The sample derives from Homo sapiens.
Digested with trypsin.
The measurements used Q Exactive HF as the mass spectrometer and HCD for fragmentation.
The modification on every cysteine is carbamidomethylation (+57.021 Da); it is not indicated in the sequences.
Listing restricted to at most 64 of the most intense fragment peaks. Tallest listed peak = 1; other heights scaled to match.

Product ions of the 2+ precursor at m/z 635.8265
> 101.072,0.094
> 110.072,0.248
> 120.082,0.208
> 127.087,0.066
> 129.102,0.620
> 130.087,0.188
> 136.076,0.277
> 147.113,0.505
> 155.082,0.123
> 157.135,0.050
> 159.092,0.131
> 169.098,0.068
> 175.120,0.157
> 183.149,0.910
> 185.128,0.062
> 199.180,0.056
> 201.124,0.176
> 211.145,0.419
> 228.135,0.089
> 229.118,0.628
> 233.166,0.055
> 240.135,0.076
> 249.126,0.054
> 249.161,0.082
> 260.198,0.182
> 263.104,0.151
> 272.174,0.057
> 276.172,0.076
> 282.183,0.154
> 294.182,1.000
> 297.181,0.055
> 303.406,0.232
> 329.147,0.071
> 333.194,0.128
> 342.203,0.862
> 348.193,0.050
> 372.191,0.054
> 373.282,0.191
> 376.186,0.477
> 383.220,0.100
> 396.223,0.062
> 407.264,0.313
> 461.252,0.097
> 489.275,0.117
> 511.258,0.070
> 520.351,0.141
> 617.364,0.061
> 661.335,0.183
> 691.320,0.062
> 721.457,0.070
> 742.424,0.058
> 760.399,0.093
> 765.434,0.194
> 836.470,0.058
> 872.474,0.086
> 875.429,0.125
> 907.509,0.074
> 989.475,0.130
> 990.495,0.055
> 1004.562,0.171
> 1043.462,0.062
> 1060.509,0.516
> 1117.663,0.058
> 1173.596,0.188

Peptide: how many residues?
Peptide length = 11 residues.

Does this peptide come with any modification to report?
Modifications to report: none.

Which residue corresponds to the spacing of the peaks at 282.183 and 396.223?
That is a gap of 114.040, so it matches asparagine (N) (residue mass 114.043).

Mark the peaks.
immonium Q at 101.072, y1-18 at 129.102, y1-17 at 130.087, y1 at 147.113, immonium W at 159.092, a2 at 183.149, b2 at 211.145, b3 at 282.183, int NDV at 329.147, y2 at 333.194, y6-17^2 at 372.191, b4 at 396.223, y3 at 461.252, b5 at 511.258, y5 at 661.335, y6 at 760.399, y7 at 875.429, y8 at 989.475, y9 at 1060.509, y10 at 1173.596

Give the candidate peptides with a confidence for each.
  PLANDVAEQWK (prob. 0.99)

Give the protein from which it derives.
Ubiquitin-conjugating enzyme E2 N (UBE2N, P61088), residues 120 to 130.

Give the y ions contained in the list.
y1, y2, y3, y5, y6, y7, y8, y9 and y10.

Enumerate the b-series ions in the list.
b2, b3, b4 and b5.